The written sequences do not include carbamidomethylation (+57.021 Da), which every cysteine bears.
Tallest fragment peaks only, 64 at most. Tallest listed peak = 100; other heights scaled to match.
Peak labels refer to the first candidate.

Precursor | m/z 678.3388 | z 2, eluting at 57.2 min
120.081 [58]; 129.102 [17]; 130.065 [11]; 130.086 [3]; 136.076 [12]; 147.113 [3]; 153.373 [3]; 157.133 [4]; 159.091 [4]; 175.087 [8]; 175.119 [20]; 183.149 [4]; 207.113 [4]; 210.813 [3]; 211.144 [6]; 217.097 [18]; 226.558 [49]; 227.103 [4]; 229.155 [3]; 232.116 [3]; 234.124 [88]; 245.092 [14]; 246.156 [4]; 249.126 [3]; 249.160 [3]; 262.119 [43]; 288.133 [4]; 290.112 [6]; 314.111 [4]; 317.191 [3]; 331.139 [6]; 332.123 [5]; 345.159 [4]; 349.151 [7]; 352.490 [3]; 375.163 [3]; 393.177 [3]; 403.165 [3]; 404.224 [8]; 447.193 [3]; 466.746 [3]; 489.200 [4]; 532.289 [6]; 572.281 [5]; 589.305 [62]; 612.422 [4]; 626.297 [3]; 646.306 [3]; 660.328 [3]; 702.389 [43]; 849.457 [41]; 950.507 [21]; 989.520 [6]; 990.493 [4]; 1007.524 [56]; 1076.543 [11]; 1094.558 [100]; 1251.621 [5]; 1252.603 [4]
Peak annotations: 175.119 = y1; 246.156 = y2; 317.191 = y3; 404.224 = y4; 589.305 = y6; 702.389 = y7; 849.457 = y8; 950.507 = y9; 1007.524 = y10; 1094.558 = y11; 262.119 = b2; 349.151 = b3; 572.281 = y6-NH3; 466.746 = y9-H2O++; 989.520 = y10-H2O; 990.493 = y10-NH3; 1076.543 = y11-H2O; 245.092 = b2-NH3; 331.139 = b3-H2O; 332.123 = b3-NH3; 234.124 = a2; 393.177 = FSGT internal; 120.081 = immonium F
Top candidate: NFSGTFLGQSAAR
Confidence: confident
Mods: none
Molecular formula: C59H90N18O19
Calculated mass: 1354.6630 Da
Mass error: +0.1 ppm
Share of listed intensity explained: 73%
Order not fixed by the main ion series: N1-F2, G8-Q9

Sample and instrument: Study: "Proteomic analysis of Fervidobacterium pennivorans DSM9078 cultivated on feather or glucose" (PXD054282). The sample was obtained from Fervidobacterium pennivorans DSM 9078. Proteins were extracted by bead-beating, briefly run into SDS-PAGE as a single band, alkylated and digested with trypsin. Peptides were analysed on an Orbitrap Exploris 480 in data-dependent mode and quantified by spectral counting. Sample details: strain: DSM 9078; genome: CP003260. Cleavage enzyme: trypsin. The data come from Orbitrap Exploris 480.